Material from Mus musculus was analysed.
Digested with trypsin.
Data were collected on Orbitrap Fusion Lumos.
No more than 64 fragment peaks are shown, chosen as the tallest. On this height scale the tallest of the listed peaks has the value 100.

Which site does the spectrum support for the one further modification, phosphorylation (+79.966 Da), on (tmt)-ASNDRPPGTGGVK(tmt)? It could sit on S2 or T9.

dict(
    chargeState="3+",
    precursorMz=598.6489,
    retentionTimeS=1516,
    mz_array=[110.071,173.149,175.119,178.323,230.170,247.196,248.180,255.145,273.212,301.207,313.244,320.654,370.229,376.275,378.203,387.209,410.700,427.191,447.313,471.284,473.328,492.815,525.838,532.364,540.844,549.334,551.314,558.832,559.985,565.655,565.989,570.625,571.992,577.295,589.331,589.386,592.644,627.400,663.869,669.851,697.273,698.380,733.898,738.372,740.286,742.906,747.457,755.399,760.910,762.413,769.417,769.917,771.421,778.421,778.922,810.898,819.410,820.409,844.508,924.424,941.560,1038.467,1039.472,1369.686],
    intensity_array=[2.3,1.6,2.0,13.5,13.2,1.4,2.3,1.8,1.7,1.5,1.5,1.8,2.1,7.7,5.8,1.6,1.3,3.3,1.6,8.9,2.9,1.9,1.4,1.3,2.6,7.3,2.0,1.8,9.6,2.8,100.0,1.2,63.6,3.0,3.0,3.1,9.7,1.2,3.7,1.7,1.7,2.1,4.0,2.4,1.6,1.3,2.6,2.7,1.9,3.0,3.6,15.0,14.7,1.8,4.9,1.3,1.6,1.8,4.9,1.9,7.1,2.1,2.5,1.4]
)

The site is S2, that is, (tmt)-AS(ph)NDRPPGTGGVK(tmt). What is seen for y8²⁺ at 471.284, y9²⁺ at 549.334 and y8 at 941.560 fits S2 and does not fit T9.

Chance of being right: 99%
Labelled peaks: {"cleaved tag": 230.170, "a1": 273.212, "b1": 301.207, "b2-H3PO4": 370.229, "y1": 376.275, "b5-H3PO4²⁺": 378.203, "b5²⁺": 427.191, "y8²⁺": 471.284, "y3": 532.364, "y9²⁺": 549.334, "p-H3PO4³⁺": 565.989, "y4": 589.386, "p-H2O³⁺": 592.644, "y11²⁺": 663.869, "b4": 697.273, "y12-H3PO4²⁺": 698.380, "y6": 747.457, "b5-H3PO4": 755.399, "y7": 844.508, "y8": 941.560}